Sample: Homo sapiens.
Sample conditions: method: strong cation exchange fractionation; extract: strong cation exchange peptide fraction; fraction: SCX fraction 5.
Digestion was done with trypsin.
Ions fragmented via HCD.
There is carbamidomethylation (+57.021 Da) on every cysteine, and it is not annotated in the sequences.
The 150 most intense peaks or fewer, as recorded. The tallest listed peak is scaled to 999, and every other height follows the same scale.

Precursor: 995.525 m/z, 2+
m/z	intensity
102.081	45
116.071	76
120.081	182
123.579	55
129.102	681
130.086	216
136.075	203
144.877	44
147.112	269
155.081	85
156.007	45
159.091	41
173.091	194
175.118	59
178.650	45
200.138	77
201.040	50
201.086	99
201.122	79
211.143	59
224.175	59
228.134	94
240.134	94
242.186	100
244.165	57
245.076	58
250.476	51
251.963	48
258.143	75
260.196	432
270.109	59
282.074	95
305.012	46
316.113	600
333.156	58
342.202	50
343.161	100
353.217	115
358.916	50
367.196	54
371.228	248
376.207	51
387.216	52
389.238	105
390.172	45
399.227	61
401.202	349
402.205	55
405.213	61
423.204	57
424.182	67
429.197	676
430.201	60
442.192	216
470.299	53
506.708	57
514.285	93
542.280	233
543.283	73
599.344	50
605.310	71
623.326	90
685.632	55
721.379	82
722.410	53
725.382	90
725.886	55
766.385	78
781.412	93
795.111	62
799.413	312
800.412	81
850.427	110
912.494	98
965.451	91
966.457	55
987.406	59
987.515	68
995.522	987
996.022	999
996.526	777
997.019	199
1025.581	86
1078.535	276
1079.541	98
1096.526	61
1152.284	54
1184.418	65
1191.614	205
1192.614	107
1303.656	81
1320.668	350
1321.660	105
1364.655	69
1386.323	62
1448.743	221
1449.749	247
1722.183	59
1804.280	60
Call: AEDIIKEIIDENFAELK (99%)
Elemental formula: C89H144N20O31 | Monoisotopic mass: 1989.0306 Da | Source protein: LINE-1 type transposase domain-containing protein 1 (L1TD1, Q5T7N2) | Protein positions: 717-733 | Taxon: Homo sapiens | Order taken from the database: A1-E2, N12-A14
Explained peaks:
147.112 → y(1) +K
260.196 → y(2) +L
389.238 → y(3) +E
721.379 → y(6) +NFA
850.427 → y(7) +E
965.451 → y(8) +D
1078.535 → y(9) +I
1191.614 → y(10) +I
1320.668 → y(11) +E
1448.743 → y(12) +K
781.412 → y(13)^2 +I
201.086 → b(2) +AE
316.113 → b(3) +D
429.197 → b(4) +I
542.280 → b(5) +I
799.413 → b(7) +KE
912.494 → b(8) +I
1025.581 → b(9) +I
129.102 → y(1)-H2O
130.086 → y(1)-NH3
242.186 → y(2)-H2O
371.228 → y(3)-H2O
1303.656 → y(11)-NH3
173.091 → a(2)
401.202 → a(4)
514.285 → a(5)
995.522 → parent^2
240.134 → internal KE-H2O
245.076 → internal ED
258.143 → internal KE
333.156 → internal NFA
342.202 → internal DII
120.081 → F immonium
402.205 → a(4) iso1
430.201 → b(4) iso1
543.283 → b(5) iso1
800.412 → b(7) iso1
966.457 → y(8) iso1
996.022 → parent^2 iso1
996.526 → parent^2 iso2
1079.541 → y(9) iso1
1192.614 → y(10) iso1
1449.749 → y(12) iso1